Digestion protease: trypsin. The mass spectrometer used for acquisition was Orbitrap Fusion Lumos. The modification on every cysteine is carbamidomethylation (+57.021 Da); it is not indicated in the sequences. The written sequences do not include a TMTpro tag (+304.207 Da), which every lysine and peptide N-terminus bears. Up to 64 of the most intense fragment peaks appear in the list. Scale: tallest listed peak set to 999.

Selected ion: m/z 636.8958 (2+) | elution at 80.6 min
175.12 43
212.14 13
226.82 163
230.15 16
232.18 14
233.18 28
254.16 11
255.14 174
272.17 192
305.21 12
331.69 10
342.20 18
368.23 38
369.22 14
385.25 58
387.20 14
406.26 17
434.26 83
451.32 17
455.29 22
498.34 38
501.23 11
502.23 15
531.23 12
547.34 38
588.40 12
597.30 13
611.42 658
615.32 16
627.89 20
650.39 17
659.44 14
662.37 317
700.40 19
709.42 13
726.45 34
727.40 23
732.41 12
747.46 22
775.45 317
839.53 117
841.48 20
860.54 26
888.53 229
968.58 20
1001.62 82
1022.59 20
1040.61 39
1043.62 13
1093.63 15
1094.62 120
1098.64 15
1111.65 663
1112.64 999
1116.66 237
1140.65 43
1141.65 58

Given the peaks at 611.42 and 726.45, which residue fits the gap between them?
Gap of 115.03 observed, consistent with residue mass 115.03 for aspartate (D).

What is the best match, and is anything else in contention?
ELDLIIPR (prob. 99%)

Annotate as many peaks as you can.
611.42 is y(5) | 775.45 is b(4) | 662.37 is b(3) | 888.53 is b(5) | 272.17 is y(2) | 255.14 is y(2)-NH3 | 839.53 is y(7) | 434.26 is b(1) | 1001.62 is b(6) | 385.25 is y(3) | 175.12 is y(1) | 368.23 is y(3)-NH3 | 498.34 is y(4) | 547.34 is b(2) | 726.45 is y(6) | 860.54 is a(5) | 455.29 is internal LDLI | 747.46 is a(4) | 627.89 is precursor-H2O(2+) | 342.20 is internal LDL | 406.26 is a(1) | 709.42 is y(6)-NH3 | 305.21 is intact tag | 254.16 is y(2)-H2O
Likely co-fragmented peptide: ALVAENMDLPAIPPR [z=3] - 369.22 is y(3) | 588.40 is b(3) | 650.39 is y(6) | 659.44 is b(4)